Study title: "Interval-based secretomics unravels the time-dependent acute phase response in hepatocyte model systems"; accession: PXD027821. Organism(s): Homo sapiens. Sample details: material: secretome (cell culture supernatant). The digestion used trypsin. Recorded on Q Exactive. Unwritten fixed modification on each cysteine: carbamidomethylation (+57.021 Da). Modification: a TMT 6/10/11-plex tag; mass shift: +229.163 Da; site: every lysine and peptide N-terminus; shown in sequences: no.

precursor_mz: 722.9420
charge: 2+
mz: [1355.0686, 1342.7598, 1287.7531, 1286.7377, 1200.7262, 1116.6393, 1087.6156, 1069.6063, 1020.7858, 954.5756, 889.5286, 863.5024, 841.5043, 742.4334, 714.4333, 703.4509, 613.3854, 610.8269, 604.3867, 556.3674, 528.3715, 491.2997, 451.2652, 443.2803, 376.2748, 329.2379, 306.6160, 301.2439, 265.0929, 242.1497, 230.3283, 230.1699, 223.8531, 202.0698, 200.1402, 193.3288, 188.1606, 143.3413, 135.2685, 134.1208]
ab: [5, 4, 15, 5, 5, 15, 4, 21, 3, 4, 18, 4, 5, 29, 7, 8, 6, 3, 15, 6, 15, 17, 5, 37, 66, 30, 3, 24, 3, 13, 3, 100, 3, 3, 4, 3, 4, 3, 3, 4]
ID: VNIGEVLDK, high
Modifications: only the fixed ones
Formula: C59[13C]8H115N13[15N]2O19
Calculated mass: 1443.8703 Da
Precursor mass error: -0.6 ppm
Protein's organism: Homo sapiens
Fragment assignments: 376.2748 (y1) | 491.2997 (y2) | 604.3867 (y3) | 703.4509 (y4) | 889.5286 (y6) | 1116.6393 (y8) | 329.2379 (b1) | 443.2803 (b2) | 556.3674 (b3) | 613.3854 (b4) | 742.4334 (b5) | 841.5043 (b6) | 954.5756 (b7) | 1069.6063 (b8) | 301.2439 (a1) | 528.3715 (a3) | 714.4333 (parent-NH3^2) | 230.1699 (cleaved tag)